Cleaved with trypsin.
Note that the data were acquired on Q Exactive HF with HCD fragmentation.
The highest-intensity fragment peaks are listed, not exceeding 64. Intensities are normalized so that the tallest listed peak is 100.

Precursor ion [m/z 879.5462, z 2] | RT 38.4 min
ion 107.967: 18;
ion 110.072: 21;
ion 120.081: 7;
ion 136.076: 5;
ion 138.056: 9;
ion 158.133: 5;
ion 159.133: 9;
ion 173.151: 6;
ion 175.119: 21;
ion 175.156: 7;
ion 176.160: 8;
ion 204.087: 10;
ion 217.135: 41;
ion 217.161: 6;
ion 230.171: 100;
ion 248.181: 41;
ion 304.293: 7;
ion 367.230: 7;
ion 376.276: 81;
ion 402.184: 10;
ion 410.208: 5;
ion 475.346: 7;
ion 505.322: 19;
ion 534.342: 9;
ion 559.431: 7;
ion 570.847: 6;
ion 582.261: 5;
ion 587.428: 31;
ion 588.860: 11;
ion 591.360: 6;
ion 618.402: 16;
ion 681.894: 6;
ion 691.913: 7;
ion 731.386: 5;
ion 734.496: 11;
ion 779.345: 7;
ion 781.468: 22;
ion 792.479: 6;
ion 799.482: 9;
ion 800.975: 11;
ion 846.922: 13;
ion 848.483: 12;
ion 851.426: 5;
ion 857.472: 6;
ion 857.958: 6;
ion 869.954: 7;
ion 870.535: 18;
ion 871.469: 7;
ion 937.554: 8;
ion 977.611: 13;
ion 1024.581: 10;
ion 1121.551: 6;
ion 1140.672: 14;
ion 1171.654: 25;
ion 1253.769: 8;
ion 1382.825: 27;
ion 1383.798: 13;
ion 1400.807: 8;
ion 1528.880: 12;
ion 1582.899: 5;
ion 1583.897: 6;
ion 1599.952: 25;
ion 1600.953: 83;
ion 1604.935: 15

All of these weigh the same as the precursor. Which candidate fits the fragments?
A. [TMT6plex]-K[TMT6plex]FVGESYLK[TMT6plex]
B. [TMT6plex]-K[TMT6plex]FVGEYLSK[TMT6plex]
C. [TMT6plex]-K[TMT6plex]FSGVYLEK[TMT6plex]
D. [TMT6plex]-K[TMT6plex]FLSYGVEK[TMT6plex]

C ([TMT6plex]-K[TMT6plex]FSGVYLEK[TMT6plex]). b and y ion matches: 7 for A, 7 for B, 15 for C and 9 for D.

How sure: high, 99%
Fragment matches: {"y1": 376.28, "y2": 505.32, "y3": 618.40, "y4": 781.47, "y6": 937.55, "y7": 1024.58, "y8": 1171.65, "b1": 587.43, "b2": 734.50, "b5": 977.61, "b6": 1140.67, "b6(2+)": 570.85, "b7": 1253.77, "b8": 1382.83, "b8(2+)": 691.91, "a1": 559.43, "parent-18(2+)": 870.54, "immonium F": 120.08, "immonium Y": 136.08, "tag ion": 230.17}